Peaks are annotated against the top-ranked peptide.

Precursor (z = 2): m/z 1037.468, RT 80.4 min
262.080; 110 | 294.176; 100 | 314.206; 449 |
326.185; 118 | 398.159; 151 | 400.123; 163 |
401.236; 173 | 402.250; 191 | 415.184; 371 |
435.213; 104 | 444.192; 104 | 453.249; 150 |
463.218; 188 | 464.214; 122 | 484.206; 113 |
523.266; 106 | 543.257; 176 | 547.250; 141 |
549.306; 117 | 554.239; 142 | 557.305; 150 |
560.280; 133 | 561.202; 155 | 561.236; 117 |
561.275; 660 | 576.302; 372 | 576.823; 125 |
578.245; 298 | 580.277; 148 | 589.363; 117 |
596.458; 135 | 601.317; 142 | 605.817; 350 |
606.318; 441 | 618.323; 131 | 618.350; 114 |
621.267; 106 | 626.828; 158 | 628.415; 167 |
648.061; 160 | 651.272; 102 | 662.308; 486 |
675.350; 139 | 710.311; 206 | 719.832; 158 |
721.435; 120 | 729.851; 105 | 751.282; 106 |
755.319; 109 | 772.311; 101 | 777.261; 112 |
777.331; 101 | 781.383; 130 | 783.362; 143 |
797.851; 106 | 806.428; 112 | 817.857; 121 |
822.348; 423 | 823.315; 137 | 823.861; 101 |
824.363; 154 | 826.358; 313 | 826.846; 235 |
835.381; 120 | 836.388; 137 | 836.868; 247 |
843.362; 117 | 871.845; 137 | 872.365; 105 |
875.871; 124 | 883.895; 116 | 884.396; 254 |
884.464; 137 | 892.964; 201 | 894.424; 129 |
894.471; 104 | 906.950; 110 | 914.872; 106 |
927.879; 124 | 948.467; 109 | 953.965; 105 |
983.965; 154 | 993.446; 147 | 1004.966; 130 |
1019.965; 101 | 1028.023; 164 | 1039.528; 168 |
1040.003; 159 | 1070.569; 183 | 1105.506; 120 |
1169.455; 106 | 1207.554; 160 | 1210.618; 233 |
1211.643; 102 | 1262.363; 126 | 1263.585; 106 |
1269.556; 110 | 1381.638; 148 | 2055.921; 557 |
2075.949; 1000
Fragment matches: y5 561.275; y6 662.308; y3 314.206; y7 822.348; b4 415.184; b5 578.245; y5-H2O 543.257; y4 401.236; b15-H2O++ 871.845; b10 1105.506; b15-NH3++ 872.365
Rank 1: LDDAYGDKNLFC[Carbamidomethyl]TC[Carbamidomethyl]SPVV
Assignment confidence: 0.90
Modified residues: carbamidomethylation on C12 and carbamidomethylation on C14
Chemical formula: C89H136N22O31S2
Theoretical neutral mass: 2072.9183 Da
Bonds covered: 8 of 17
Measured neutral mass: 2072.921 Da
Residues whose order the peaks leave open: L1-A4, G6-L10, P16-V18

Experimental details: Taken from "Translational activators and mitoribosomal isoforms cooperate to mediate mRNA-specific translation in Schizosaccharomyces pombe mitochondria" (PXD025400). The sample analysed here came from Schizosaccharomyces pombe 927. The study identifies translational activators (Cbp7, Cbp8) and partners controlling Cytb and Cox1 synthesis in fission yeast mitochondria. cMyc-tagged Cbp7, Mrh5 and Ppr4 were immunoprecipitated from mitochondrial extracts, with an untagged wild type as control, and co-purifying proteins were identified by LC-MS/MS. Conditions of this sample: material: mitochondria; extract: anti-cMyc immunoprecipitate. Proteolytic enzyme: trypsin. MS used: timsTOF Pro.